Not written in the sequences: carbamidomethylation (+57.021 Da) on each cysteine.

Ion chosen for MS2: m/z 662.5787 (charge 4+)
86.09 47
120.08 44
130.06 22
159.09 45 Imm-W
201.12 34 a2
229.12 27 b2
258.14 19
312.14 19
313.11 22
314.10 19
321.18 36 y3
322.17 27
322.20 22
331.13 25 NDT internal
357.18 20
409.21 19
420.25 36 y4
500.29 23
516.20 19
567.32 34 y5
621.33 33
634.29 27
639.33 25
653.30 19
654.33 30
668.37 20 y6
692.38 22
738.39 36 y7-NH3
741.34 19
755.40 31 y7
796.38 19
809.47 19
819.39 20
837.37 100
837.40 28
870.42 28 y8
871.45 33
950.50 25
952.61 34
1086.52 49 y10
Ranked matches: {"EVLNDTWVSFPSWSEDSTFVSSK": "90%"}
Modified residues: none | Molecular formula: C120H171N27O41 | Bonds covered: 8 of 22 | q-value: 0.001 | Observed mass: 2646.286 Da | Residues the ladder does not order: E1-V2, L3-W13, S14-E15, S21-K23

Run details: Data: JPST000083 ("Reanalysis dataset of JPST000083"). Organism(s): Homo sapiens. Experimental condition: strain: 414C2 induced pluripotent stem cell line; material: cells. The protease used was trypsin. Acquisition was done on TripleTOF 5600.